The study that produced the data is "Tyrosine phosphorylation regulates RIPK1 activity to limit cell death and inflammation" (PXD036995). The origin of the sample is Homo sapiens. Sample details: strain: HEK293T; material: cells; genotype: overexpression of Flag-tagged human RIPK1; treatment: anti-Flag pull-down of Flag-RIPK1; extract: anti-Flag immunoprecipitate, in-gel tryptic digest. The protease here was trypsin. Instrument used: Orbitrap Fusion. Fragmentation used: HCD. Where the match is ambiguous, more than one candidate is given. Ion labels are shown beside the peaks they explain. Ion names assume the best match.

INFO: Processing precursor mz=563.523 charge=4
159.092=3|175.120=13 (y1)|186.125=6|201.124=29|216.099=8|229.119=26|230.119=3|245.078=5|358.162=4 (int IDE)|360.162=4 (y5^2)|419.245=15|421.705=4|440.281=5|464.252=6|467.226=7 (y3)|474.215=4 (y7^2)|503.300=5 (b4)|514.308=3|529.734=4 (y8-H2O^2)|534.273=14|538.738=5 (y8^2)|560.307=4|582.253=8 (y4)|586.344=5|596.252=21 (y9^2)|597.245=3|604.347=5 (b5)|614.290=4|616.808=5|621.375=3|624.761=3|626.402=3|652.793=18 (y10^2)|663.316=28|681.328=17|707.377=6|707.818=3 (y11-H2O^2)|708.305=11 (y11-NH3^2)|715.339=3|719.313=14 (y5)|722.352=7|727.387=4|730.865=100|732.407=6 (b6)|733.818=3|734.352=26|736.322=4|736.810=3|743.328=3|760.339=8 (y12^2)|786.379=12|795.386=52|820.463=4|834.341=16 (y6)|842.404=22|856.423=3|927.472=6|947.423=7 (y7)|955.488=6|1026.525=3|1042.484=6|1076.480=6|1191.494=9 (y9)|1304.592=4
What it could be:
1) K(+57.02)LGFTQSQIDEIDHDYER, probability 0.55
2) (+57.02)-KLGFTQSQIDEIDHDYER, probability 0.30
Too few site-determining ions to place the modification firmly.